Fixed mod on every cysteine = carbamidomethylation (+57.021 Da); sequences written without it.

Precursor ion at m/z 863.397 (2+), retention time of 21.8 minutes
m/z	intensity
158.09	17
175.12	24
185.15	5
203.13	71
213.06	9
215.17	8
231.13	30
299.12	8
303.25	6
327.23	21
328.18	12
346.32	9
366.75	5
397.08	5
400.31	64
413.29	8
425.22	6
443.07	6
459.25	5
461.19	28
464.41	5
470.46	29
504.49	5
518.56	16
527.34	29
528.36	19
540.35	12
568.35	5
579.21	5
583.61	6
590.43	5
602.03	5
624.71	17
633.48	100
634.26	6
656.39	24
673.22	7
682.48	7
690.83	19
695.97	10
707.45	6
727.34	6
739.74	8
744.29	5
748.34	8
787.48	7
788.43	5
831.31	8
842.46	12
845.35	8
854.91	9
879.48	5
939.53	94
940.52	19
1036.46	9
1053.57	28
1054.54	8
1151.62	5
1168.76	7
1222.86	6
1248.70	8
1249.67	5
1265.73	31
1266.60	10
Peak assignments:
y1-17	158.09
y1	175.12
a2	203.13
b2-18	213.06
b2	231.13
y2	303.25
b3	346.32
y3	400.31
b4-18	443.07
b4	461.19
y8^2	470.46
y9^2	527.34
y4	528.36
b5-18	540.35
y11^2	633.48
y5	656.39
b6	673.22
y12^2	690.83
y13^2	748.34
y7	842.46
y8	939.53
y8 13C	940.52
y9-17	1036.46
y9	1053.57
y9 13C	1054.54
y10-17	1151.62
y11-17	1248.70
y11-17 13C	1249.67
y11	1265.73
y11 13C	1266.60
Top candidate: MVDDPDNPGEQKPQR
Certainty: 0.99
Alternative assignments: none close
Mods: none
Share of listed intensity explained: 74%
Bonds covered: 11 of 14
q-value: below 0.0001
Taxon: Mycolicibacterium smegmatis
Precursor neutral mass: 1724.779 Da
Order not shown by the fragments: M1-V2, P5-D6, G9-E10

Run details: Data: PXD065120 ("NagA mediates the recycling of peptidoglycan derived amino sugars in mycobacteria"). The sample was sourced from Mycolicibacterium smegmatis. Experimental condition: material: whole cells; medium: Middlebrook 7H9; time: mid-exponential phase (OD600 0.8); genotype: nagA deletion mutant. Proteolytic enzyme: trypsin. Spectra from Orbitrap Fusion. Expect fragment mass errors of up to 0.5 m/z.